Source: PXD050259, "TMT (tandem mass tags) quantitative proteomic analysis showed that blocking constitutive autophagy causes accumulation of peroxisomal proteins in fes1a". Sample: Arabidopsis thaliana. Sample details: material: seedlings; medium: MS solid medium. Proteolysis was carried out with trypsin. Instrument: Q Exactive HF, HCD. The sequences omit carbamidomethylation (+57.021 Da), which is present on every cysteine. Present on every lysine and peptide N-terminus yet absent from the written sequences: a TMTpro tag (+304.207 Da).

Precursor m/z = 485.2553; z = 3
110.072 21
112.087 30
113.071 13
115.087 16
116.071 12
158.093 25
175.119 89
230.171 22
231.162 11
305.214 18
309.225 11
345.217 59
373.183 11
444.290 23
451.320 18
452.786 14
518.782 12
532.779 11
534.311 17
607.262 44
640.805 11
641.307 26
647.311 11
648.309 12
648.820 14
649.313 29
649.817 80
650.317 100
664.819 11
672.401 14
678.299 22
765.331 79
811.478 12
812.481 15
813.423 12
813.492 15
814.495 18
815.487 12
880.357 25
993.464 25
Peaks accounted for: 112.09 = imm(R-NH3) | 158.09 = y1-NH3 | 175.12 = y1 | 231.16 = b1^2+ | 305.21 = whole tag | 345.22 = b3^2+ | 373.18 = y3-NH3 | 532.78 = b7^2+ | 607.26 = y5 | 672.40 = b3-NH3 | 678.30 = y6 | 765.33 = y7 | 880.36 = y8
Candidates: {"RLDSAGCNTR": 0.99}
Modified residues: only the fixed ones
Matched intensity: 43%
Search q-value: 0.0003
Observed mass: 1452.744 Da
Order not fixed by the main ion series: G6-C7, N8-T9